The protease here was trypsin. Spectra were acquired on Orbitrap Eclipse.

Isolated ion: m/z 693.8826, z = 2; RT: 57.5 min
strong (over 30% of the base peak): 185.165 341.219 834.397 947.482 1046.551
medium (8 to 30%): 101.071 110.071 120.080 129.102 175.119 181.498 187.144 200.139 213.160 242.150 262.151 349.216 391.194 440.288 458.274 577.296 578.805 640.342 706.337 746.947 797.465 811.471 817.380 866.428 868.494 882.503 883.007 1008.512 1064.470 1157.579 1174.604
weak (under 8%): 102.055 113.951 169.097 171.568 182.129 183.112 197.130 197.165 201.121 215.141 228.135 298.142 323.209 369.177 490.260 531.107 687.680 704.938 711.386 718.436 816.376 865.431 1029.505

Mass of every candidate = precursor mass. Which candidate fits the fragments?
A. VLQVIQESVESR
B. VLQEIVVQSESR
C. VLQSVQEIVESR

It is A, VLQVIQESVESR. Ion types: b and y; matched: 13 for A, 7 for B and 8 for C.

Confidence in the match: 99%
Assigned peaks: 947.482: y8; 1046.551: y9; 834.397: y7; 341.219: b3; 185.165: a2; 706.337: y6; 1174.604: y10; 577.296: y5; 578.805: y10-H2O^2+; 213.160: b2; 440.288: b4; 262.151: y2; 1157.579: y10-NH3; 101.071: imm. Q; 175.119: y1; 200.139: int QV-CO; 242.150: int LQ; 391.194: y3; 490.260: y4; 228.135: int QV; 323.209: b3-H2O; 102.055: imm. E